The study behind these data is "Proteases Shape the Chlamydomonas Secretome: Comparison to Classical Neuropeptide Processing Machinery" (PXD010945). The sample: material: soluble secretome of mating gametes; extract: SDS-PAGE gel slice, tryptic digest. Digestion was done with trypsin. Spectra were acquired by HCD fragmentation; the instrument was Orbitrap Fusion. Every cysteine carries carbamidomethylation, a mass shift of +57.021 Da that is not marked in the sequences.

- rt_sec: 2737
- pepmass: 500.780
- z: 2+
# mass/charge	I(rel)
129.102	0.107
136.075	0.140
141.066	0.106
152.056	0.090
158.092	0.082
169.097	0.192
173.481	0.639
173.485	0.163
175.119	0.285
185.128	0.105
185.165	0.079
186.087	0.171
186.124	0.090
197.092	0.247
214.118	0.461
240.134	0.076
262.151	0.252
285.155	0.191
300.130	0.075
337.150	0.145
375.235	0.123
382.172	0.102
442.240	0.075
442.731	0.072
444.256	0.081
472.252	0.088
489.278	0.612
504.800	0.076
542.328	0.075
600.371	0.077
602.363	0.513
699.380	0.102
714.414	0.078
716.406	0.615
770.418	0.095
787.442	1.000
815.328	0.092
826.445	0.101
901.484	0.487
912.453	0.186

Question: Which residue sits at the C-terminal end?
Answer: The residue is arginine (R).

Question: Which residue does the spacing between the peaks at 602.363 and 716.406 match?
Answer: Between the peaks lies a gap of 114.043, matching asparagine (N), for which the residue mass is 114.043.

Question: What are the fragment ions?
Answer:
175.12 y1
262.15 y2
375.24 y3
489.28 y4
602.36 y5
716.41 y6
787.44 y7
901.48 y8
214.12 b2
285.16 b3
826.45 b8
158.09 y1-NH3
472.25 y4-NH3
699.38 y6-NH3
770.42 y7-NH3
442.24 y8-H2O++
442.73 y8-NH3++
197.09 b2-NH3
382.17 b4-NH3
186.12 a2
186.09 int. NA
300.13 int. NAN

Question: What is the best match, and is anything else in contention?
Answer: VNANLNISR [confident]

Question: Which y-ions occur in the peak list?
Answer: y1, y2, y3, y4, y5, y6, y7 and y8.

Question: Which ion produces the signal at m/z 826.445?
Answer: You are looking at b8 at m/z 826.445, which corresponds to the first 8 residues (VNANLNIS), charge 1+.

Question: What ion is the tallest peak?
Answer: m/z 787.442 is y7: the last 7 residues (ANLNISR), charge 1+.

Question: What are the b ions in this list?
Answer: b2, b3 and b8.